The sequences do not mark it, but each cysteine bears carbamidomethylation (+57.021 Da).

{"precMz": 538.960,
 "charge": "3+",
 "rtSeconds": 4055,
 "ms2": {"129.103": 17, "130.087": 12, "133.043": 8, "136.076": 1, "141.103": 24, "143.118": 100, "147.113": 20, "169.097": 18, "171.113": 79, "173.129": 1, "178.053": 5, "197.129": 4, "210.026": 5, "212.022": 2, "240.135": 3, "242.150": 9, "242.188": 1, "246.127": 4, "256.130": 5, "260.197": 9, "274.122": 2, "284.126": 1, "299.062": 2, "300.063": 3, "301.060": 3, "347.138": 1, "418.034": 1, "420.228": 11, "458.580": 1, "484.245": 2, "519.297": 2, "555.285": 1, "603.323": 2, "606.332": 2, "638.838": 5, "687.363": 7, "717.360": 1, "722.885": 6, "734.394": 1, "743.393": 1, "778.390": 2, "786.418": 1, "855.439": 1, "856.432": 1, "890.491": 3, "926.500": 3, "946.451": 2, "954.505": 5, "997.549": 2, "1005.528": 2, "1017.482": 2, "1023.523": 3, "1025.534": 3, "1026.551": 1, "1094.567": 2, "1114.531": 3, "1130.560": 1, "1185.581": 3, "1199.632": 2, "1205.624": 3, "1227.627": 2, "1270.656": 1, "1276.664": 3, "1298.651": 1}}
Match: AVAPASIDRQSVCIK [99%]
Calculated monoisotopic mass: 1613.8559 Da
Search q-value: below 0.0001
Source protein: Small ribosomal subunit protein mS29 (LtaPh_1200400, A0A640KGW8)
Location: 255-269
Neutral mass: 1613.858 Da
Matched peaks:
| m/z | ion |
|---|---|
| 129.103 | y1-H2O |
| 130.087 | y1-NH3 |
| 133.043 | immonium C(cam) |
| 141.103 | int AP-CO |
| 143.118 | a2 |
| 147.113 | y1 |
| 169.097 | int AP |
| 171.113 | b2 |
| 240.135 | int APA |
| 242.150 | b3 |
| 242.188 | y2-H2O |
| 246.127 | int CI-CO |
| 256.130 | int PAS |
| 260.197 | y2 |
| 274.122 | int CI |
| 347.138 | int SVC |
| 420.228 | y3 |
| 458.580 | y12(3+) |
| 519.297 | y4 |
| 603.323 | y10(2+) |
| 606.332 | y5 |
| 638.838 | y11(2+) |
| 687.363 | y12(2+) |
| 717.360 | y6-NH3 |
| 722.885 | y13(2+) |
| 734.394 | y6 |
| 890.491 | y7 |
| 1005.528 | y8 |
| 1205.624 | y10 |
| 1276.664 | y11 |

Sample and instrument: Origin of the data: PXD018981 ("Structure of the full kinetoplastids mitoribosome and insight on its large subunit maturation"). Species in the dataset: Leishmania tarentolae and Trypanosoma cruzi cruzi. Proteins were proteolysed with trypsin. Acquisition was done on Q Exactive.